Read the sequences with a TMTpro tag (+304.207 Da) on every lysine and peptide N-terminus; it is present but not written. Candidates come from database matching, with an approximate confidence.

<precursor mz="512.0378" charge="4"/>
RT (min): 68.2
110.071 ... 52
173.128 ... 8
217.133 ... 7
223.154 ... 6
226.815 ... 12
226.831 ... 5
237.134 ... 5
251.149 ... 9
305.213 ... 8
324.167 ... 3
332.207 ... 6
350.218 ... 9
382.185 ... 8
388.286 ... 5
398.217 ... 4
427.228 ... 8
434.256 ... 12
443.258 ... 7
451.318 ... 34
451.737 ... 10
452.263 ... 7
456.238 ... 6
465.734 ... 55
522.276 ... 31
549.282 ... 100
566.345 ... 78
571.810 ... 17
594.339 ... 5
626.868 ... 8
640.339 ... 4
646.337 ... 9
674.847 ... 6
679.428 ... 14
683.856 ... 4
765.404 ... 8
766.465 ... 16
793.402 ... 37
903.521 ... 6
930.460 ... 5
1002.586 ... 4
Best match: EDPFHIVHSIDK
Posterior probability: 0.70
Next best: EDPFHLVHSIDK (confidence 0.30)
Assignments (first sequence):
  451.318 y1+
  566.345 y2+
  679.428 y3+
  766.465 y4+
  903.521 y5+
  452.263 y5++
  1002.586 y6+
  626.868 y8++
  434.256 b1+
  549.282 b2+
  646.337 b3+
  793.402 b4+
  930.460 b5+
  465.734 b5++
  522.276 b6++
  571.810 b7++
  640.339 b8++
  427.228 b8+++
  683.856 b9++
  456.238 b9+++
  443.258 y5-H2O++
  674.847 b9-H2O++
  765.404 a4+
  223.154 internal HI-CO
  237.134 internal VH
  251.149 internal HI
  324.167 internal VHS
  350.218 internal HIV
  382.185 internal PFH
  398.217 internal FHI
  594.339 internal PFHIV
  110.071 H immonium
  305.213 whole tag

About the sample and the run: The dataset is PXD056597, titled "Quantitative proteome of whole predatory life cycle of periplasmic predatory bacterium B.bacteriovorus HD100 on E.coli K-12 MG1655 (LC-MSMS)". The origin of the sample is Bdellovibrio bacteriovorus HD100. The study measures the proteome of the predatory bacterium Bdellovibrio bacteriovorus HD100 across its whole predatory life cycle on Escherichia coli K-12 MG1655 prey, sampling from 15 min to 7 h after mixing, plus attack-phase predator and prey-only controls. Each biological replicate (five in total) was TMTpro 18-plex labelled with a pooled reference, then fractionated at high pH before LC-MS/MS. Sample details: strain: HD100 and K-12 MG1655; material: cell pellet; genotype: wild type; medium: Ca/HEPES buffer. Proteolysis: trypsin. Tandem mass spectra were obtained on Orbitrap Fusion Lumos.